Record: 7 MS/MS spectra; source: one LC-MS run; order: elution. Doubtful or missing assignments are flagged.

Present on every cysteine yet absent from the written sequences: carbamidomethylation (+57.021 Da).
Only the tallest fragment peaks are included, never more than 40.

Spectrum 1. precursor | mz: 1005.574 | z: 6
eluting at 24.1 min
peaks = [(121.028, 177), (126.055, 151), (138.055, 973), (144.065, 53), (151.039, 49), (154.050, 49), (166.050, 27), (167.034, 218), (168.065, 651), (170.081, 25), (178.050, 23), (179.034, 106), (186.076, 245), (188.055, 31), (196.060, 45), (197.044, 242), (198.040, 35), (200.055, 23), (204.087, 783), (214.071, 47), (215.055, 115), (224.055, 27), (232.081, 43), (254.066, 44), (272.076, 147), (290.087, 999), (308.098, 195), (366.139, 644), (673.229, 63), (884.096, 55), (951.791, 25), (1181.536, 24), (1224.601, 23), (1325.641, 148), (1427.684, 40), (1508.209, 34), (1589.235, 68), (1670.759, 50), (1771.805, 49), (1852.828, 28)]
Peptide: none found

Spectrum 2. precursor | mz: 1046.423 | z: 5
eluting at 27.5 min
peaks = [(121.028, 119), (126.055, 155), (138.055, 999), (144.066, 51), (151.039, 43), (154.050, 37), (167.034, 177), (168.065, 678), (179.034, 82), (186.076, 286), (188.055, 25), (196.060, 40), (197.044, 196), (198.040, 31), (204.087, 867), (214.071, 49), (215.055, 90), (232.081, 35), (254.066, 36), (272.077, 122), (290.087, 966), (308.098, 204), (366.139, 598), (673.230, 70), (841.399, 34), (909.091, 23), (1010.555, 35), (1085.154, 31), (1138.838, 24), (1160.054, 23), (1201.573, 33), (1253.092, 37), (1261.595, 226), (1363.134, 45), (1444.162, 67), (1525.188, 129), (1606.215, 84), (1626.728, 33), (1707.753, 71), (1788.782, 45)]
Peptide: no reliable match

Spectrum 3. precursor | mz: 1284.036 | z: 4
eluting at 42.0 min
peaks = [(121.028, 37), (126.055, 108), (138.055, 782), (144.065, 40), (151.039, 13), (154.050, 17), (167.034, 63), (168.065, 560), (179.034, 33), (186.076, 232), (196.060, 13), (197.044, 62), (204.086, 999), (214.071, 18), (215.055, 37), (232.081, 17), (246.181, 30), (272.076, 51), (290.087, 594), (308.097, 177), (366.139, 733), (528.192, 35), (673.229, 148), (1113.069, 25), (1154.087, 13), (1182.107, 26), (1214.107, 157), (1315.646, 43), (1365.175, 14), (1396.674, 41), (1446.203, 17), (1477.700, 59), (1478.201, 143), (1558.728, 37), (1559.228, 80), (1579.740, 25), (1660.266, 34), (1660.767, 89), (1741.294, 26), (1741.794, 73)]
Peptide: none found

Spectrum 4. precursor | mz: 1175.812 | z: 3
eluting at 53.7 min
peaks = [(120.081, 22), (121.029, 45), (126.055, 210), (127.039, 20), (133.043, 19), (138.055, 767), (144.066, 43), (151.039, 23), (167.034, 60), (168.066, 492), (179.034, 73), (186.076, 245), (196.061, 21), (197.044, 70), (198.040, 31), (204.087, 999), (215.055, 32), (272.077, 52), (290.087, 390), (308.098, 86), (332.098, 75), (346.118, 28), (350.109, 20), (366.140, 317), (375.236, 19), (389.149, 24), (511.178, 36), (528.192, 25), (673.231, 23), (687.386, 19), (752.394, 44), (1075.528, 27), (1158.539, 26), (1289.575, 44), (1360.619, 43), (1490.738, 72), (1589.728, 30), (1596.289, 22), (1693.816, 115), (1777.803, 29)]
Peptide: unassigned

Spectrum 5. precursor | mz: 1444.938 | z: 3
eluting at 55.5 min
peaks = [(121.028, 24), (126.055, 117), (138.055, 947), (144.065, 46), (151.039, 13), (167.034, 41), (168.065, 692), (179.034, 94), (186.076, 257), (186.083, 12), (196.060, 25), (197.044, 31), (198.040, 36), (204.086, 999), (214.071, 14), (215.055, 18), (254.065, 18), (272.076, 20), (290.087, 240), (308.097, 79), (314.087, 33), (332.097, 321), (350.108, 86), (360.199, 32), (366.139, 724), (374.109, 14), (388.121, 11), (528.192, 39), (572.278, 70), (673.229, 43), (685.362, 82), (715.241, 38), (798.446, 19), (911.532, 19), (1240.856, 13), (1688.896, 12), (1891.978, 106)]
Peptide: YTGN[+2642.9210]ASALLILPDQGR at M+1
Estimated confidence: probable
Peak identities:
- oxonium HexNAc, 204.086
- oxonium HexNAc fragment, 138.055
- oxonium HexHexNAc, 366.139
- oxonium HexNAc-2H2O, 168.065
- oxonium HexNAc-H2O, 186.076
- oxonium NeuGc-H2O, 290.087
- Y1, 1891.978
- y6, 685.362
- oxonium NeuGc, 308.097
- y5, 572.278
- oxonium HexNAc fragment, 144.065
- oxonium Hex2HexNAc, 528.192
- y3, 360.199
- y8, 911.532
- y7, 798.446
- Y0, 1688.896

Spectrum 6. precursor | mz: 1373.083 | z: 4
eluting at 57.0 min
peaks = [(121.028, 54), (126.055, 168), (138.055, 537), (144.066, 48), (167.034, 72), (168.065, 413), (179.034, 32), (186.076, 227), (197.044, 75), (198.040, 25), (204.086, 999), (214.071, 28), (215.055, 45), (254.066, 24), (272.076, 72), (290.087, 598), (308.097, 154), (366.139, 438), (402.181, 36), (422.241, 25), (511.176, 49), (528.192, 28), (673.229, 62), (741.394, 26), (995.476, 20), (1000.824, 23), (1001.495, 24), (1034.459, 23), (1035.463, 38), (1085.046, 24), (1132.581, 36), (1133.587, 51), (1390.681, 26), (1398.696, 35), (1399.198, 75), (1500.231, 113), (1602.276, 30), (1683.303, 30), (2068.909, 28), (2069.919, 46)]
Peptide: no peptide assigned

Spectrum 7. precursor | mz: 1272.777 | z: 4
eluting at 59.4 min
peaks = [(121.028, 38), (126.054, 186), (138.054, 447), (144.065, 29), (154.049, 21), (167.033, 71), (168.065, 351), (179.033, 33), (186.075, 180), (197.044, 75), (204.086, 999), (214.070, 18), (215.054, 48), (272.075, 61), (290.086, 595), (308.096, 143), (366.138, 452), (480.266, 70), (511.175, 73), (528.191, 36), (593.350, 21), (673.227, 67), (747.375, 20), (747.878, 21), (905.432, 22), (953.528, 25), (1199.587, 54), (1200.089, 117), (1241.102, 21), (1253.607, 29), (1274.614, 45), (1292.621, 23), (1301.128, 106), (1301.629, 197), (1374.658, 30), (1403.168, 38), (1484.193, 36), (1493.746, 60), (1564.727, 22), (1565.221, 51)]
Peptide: no confident match

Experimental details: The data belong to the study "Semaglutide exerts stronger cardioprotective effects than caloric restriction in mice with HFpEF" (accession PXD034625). Species sampled: Mus musculus. Aged female mice were fed a high-fat diet with angiotensin II infusion to model HFpEF, then treated with semaglutide, vehicle or pair feeding, and compared with chow controls. Left ventricle and plasma proteomes were measured. Sample details: material: blood plasma. Proteolysis was carried out with trypsin. Peptides were fragmented with HCD.